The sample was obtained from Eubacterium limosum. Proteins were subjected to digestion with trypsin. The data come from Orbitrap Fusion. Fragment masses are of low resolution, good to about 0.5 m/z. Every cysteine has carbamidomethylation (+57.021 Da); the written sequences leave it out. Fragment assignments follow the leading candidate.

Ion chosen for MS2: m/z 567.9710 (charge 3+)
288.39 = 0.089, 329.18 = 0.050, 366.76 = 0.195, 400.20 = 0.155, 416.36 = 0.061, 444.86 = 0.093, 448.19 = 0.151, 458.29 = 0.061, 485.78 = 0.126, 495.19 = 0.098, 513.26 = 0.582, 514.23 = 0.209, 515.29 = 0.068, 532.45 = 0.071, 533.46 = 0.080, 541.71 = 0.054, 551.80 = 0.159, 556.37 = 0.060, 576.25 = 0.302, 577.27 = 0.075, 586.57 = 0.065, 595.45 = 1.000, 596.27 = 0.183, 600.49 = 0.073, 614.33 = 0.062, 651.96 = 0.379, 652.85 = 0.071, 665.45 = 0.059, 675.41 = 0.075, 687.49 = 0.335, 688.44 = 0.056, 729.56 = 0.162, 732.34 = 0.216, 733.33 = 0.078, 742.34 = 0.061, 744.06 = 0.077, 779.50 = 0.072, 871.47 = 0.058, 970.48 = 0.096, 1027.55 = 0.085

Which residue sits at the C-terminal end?
Arginine, i.e. R.

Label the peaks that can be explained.
595.45 y11(2+)
513.26 b6
651.96 y12(2+)
687.49 y13(2+)
576.25 y4
732.34 y6
366.76 y6(2+)
551.80 y10(2+)
400.20 b5
448.19 y3
485.78 b11(2+)
495.19 b6-H2O
970.48 b11
444.86 y8(2+)
1027.55 b12
733.33 y6 isotope
744.06 y14(2+)
675.41 y5
577.27 y4 isotope
779.50 y15(2+)
416.36 y7(2+)
871.47 b10
329.18 b4

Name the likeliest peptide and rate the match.
GSALAISDVGVGVQCLR, 0.99

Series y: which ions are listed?
y3, y4, y5, y6, y7, y8, y10, y11, y12, y13, y14 and y15.

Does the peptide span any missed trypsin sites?
Zero.

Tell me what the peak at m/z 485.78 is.
m/z: 485.78 | Ion: b11(2+) | Description: the first 11 residues (GSALAISDVGV), charge 2+